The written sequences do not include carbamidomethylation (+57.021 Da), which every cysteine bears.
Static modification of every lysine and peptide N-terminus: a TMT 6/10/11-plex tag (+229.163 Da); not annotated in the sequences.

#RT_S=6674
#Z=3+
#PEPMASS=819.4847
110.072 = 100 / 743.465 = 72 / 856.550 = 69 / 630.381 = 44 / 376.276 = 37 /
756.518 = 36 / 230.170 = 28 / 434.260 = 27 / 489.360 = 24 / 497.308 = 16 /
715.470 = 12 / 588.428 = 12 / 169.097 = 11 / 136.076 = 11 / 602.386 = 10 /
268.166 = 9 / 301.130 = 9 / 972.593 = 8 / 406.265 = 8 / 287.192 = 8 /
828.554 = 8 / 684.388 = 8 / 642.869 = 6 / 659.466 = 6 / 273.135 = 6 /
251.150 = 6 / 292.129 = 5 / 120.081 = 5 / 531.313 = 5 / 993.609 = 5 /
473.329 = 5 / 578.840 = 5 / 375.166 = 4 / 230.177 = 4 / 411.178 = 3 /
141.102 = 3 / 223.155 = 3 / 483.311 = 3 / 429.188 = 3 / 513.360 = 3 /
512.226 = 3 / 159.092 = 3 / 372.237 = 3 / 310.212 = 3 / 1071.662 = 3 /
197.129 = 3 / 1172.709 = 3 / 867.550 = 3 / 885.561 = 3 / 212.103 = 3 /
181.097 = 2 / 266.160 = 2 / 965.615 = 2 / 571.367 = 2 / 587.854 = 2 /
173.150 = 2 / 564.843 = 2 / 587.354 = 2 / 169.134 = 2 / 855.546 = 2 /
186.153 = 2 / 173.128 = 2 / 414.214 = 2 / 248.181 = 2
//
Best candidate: GFPVLLHYQTVSEPAVIK
Chance of being right: 99%
Theoretical neutral mass: 2455.4245 Da | Precursor error: +3.2 ppm | Matched intensity: 92% | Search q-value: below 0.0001 | Neutral mass: 2455.432 Da | Residues the ladder does not order: none
Fragment annotation:
110.072 imm(H)
743.465 b_5
856.550 b_6
630.381 b_4
376.276 y_1
756.518 y_5
230.170 intact tag
434.260 b_2
489.360 y_2
497.308 b_7++
715.470 a_5
588.428 y_3
169.097 int(PA)
136.076 imm(Y)
602.386 a_4
268.166 int(PAV)
301.130 int(HY)
972.593 y_7
406.265 a_2
287.192 b_1
828.554 a_6
684.388 b_10-H2O++
642.869 b_9++
659.466 y_4
273.135 int(HY-CO)
251.150 int(LH)
292.129 int(YQ)
120.081 imm(F)
531.313 b_3
993.609 b_7
578.840 b_8++
141.102 int(PA-CO)
223.155 int(LH-CO)
429.188 int(HYQ)
310.212 int(PVL)
1071.662 y_8
197.129 int(PV)
1172.709 y_9
867.550 y_6-H2O
885.561 y_6
965.615 a_7
169.134 int(PV-CO)
414.214 int(LHY)

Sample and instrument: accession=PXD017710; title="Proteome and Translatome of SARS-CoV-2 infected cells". Organism of origin: Homo sapiens. Methanol/chloroform precipitation, urea lysis, LysC/trypsin digestion, C18 SepPak desalting, TMT labelling, pooling, high-pH reversed-phase fractionation (8 fractions); Q Exactive HF. Sample conditions: run type: fraction series; material: cells; fraction: 7. The enzyme used for digestion was trypsin. Instrument: Q Exactive HF (fragmentation by HCD).